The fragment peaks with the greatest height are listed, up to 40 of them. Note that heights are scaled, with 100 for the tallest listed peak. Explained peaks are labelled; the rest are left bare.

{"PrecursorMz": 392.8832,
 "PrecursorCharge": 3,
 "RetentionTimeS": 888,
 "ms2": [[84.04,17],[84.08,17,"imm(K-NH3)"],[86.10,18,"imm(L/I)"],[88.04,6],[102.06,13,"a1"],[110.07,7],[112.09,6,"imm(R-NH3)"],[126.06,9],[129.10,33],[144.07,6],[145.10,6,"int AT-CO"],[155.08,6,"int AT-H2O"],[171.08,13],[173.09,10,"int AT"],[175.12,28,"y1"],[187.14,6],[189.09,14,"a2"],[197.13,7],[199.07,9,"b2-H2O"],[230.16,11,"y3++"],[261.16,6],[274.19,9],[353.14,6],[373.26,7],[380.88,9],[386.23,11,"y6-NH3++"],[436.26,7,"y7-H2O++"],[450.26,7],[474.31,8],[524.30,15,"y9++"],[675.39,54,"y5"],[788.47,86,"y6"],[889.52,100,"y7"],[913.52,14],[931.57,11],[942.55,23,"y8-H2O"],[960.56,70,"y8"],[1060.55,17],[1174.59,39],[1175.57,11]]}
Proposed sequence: ESATLSEKRR (confidence 99%)
Molecular formula: C47H85N17O18
Calculated monoisotopic mass: 1175.6258 Da
Cleavages seen: 7 of 9
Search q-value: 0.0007
Protein: Protein Niban 2 (NIBAN2, Q96TA1)
Protein positions: 608-617
Precursor neutral mass: 1175.628 Da
Order taken from the database: S6-E7, K8-R9

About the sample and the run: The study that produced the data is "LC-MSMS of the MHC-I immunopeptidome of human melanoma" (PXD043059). The sample material stems from Homo sapiens. Recorded for this sample: extract: MHC class I immunoprecipitated peptides. No enzymatic digestion preceded the measurement of these peptides. The instrument was orbitrap.